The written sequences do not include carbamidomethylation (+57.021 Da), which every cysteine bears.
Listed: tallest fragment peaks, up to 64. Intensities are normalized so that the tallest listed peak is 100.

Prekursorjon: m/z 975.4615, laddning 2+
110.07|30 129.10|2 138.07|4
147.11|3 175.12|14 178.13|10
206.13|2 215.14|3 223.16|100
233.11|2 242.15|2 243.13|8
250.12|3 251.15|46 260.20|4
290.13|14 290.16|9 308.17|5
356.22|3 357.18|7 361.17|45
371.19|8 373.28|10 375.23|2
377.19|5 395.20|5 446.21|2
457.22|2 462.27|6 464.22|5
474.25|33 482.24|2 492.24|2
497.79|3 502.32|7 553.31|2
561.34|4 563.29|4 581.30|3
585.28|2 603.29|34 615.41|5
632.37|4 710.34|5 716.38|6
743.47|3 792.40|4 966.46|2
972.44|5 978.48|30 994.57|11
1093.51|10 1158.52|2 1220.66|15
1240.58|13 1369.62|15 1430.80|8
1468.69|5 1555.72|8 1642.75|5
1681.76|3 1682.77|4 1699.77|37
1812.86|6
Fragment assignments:
immonium H	110.07
y1	175.12
a2	223.16
b2	251.15
b3-H2O	290.16
b3	308.17
y3	375.23
b4-H2O	377.19
b4	395.20
y4	462.27
b5-H2O	464.22
b5	482.24
a6	553.31
y5	561.34
b6-H2O	563.29
b6	581.30
y6	632.37
b7	710.34
y7	792.40
prec-H2O^2+	966.46
b9	972.44
y8	978.48
y9	1093.51
b10	1158.52
y10	1240.58
y11	1369.62
y12	1468.69
y13	1555.72
y14	1642.75
y15-H2O	1681.76
y15-H2O M+1	1682.77
y15	1699.77
y16	1812.86
ID: HIGSSVEFDWCAVSSIR
Match probability: 0.99
Modified residues: only the fixed ones
Matched intensity: 60%
Order not shown by the fragments: S15-I16

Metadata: This one is from Homo sapiens. Acquired with HCD fragmentation.